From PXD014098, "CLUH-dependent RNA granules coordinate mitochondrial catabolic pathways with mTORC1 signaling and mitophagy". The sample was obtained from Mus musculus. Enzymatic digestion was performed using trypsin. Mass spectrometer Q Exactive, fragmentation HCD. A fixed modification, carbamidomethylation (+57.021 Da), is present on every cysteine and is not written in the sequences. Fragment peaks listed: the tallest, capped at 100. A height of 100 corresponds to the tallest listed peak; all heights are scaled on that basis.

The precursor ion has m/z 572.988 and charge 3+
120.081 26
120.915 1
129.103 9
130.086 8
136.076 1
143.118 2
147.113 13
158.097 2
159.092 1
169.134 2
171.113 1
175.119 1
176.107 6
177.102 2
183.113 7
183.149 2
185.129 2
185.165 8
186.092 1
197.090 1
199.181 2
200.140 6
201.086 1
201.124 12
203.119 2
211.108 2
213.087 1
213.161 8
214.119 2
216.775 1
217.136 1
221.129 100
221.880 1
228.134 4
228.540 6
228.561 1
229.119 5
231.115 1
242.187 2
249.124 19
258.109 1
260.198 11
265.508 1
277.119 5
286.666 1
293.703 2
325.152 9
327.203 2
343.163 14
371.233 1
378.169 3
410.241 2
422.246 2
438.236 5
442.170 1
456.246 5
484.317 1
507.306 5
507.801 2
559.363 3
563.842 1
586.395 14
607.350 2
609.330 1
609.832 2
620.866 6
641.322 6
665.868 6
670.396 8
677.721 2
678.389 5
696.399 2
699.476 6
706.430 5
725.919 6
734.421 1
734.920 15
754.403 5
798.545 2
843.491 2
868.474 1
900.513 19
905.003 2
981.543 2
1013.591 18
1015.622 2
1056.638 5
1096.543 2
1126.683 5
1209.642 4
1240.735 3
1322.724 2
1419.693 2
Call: TFEVNILGHFWIIK
Confidence: 99%
Close rivals: nothing close
Modified residues: none; Formula: C85H125N19O19; Theoretical neutral mass: 1715.9399 Da; Matched intensity: 70%; Bonds covered: 11 of 13; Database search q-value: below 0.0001; From protein: 17-beta-hydroxysteroid dehydrogenase 13 (Hsd17b13, Q8VCR2); Observed mass: 1715.942 Da; Residues the ladder does not order: T1-F2, W11-I12
Explained peaks: y1 at 147.113, y2 at 260.198, y4 at 559.363, y5 at 706.430, y6 at 843.491, y6++ at 422.246, y7 at 900.513, y8 at 1013.591, y8++ at 507.306, y9 at 1126.683, y9++ at 563.842, y10 at 1240.735, y10++ at 620.866, y11++ at 670.396, y12++ at 734.920, b2 at 249.124, b3 at 378.169, y1-H2O at 129.103, y1-NH3 at 130.086, y2-H2O at 242.187, y12-H2O++ at 725.919, b2-H2O at 231.115, a2 at 221.129, int(LG-CO) at 143.118, int(LG) at 171.113, int(NI-CO) at 200.140, int(EV-CO) at 201.124, int(EV-H2O) at 211.108, int(VN) at 214.119, int(NI) at 228.134, int(EV) at 229.119, int(FE) at 277.119, int(EVN-H2O) at 325.152, int(VNI) at 327.203, int(EVN) at 343.163, int(EVNI) at 456.246, Imm-F at 120.081, Imm-W at 159.092
Likely also present: VLLASPDLQEAVEEVLPTLKK (4+, m/z 573.83): b2 at 213.161, b5 at 484.317, y5 at 586.395, b7 at 696.399, y6 at 699.476, y7 at 798.545, y9 at 1056.638